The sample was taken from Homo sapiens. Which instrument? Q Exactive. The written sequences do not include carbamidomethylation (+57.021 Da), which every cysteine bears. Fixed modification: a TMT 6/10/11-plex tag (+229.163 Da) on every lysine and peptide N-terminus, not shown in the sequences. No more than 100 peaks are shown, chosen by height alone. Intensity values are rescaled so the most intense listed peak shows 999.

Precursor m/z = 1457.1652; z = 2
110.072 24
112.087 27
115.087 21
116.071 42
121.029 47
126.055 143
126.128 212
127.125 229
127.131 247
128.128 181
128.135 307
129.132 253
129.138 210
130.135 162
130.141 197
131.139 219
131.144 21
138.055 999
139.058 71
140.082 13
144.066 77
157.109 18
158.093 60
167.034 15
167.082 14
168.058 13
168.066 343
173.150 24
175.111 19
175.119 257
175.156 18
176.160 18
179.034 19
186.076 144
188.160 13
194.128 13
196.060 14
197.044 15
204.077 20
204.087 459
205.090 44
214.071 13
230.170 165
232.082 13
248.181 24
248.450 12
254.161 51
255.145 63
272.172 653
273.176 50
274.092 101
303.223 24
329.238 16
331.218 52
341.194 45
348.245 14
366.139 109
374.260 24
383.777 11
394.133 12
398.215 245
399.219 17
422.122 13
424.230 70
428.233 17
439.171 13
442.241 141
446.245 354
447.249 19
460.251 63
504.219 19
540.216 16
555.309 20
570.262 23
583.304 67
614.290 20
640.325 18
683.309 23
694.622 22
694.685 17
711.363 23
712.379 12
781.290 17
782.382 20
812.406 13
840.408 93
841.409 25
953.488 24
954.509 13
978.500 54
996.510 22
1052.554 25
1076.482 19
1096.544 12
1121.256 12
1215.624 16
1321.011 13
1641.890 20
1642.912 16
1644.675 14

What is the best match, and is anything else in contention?
TDHGAEIVYKS[+79.9663]PVVS[+79.9663]GDTS[+79.9663]PR
Assignment confidence: 98%
Also possible: none found

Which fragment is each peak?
{"272.172": "y2", "446.245": "b2", "128.135": "reporter ion", "175.119": "y1", "129.132": "reporter ion", "127.131": "reporter ion", "127.125": "reporter ion", "131.139": "reporter ion", "126.128": "reporter ion", "129.138": "reporter ion", "130.141": "reporter ion", "128.128": "reporter ion", "230.170": "whole tag", "130.135": "reporter ion", "442.241": "y4-H3PO4", "366.139": "internal-VVS[+79.9663]", "840.408": "b6", "583.304": "b3", "255.145": "y2-NH3", "158.093": "y1-NH3", "331.218": "b1", "254.161": "y2-H2O", "273.176": "y2 iso1", "341.194": "y3-H3PO4", "112.087": "Imm-R-NH3", "1052.554": "b8", "841.409": "b6 iso1", "953.488": "b7", "303.223": "a1", "110.072": "Imm-H", "711.363": "b5", "131.144": "reporter ion", "614.290": "y6-H3PO4", "555.309": "a3", "1641.890": "b11-H3PO4", "1076.482": "y10-H3PO4", "447.249": "b2 iso1", "157.109": "y1-H2O", "640.325": "b4", "781.290": "y7-H3PO4", "428.233": "b2-H2O", "1215.624": "b9", "1642.912": "b11-H3PO4 iso1", "540.216": "y4", "812.406": "a6", "439.171": "y3"}